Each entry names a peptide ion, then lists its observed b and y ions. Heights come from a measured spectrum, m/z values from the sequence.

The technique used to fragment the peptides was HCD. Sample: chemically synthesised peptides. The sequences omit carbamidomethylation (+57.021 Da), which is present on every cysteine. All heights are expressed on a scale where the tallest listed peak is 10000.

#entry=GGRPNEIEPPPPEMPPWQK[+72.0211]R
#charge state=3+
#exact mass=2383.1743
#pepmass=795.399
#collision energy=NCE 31
Mass,relative abundance,Annotation
115.050,39,b2
175.119,1923,y1
271.151,1733,b3
306.148,601,b6++
362.690,219,b7++
393.716,1290,y5++
427.212,573,b8++
442.243,6240,y6++
475.738,2402,b9++
503.294,455,y3
507.763,368,y7++
524.265,4160,b10++
572.284,78,y8++
572.791,1493,b11++
611.290,3633,b6
621.317,847,b12++
669.337,5732,y10++
685.839,38,b13++
689.373,180,y4
717.864,3589,y11++
724.374,1866,b7
751.359,911,b14++
766.390,6592,y12++
786.426,4231,y5
853.416,10000,b8
883.478,6152,y6
941.451,345,b17++
950.469,2196,b9
1014.519,1161,y7
1047.522,1061,b10
1057.522,48,y17++
1105.539,147,b19++
1143.562,497,y8
1144.575,689,b11
1240.614,3530,y9
1241.627,2791,b12
1337.667,3250,y10
1370.670,963,b13
1434.720,303,y11
1501.710,578,b14
//

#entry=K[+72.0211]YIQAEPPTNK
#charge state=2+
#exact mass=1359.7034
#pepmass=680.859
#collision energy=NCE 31
Mass,relative abundance,Annotation
147.113,436,y1
261.156,676,y2
362.203,452,y3
364.187,3264,b2
459.256,1270,y4
477.271,2074,b3
499.269,81,y9++
550.785,105,b9++
556.309,10000,y5
685.352,457,y6
756.389,1871,y7
805.409,438,b6
884.447,1031,y8
902.462,561,b7
997.531,2617,y9
1160.595,983,y10
//

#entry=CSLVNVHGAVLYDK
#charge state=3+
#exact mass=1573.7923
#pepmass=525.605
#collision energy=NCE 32
Mass,relative abundance,Annotation
147.113,10000,y1
248.070,6494,b2
262.140,9268,y2
319.181,330,y5++
361.154,4370,b3
405.700,729,b7++
425.203,5557,y3
434.211,751,b8++
451.740,9697,y8++
460.222,415,b4
469.729,1215,b9++
501.274,1808,y9++
519.263,345,b10++
538.287,2791,y4
558.296,7773,y10++
574.265,1243,b5
575.805,368,b11++
607.830,7739,y11++
637.356,1721,y5
657.337,539,b12++
664.372,5947,y12++
673.334,647,b6
707.888,5444,y13++
708.393,3794,y6
765.414,9414,y7
810.393,144,b7
867.414,91,b8
902.473,8423,y8
938.451,449,b9
1001.541,874,y9
1037.520,1431,b10
1115.584,1752,y10
1150.604,58,b11
1214.653,365,y11
//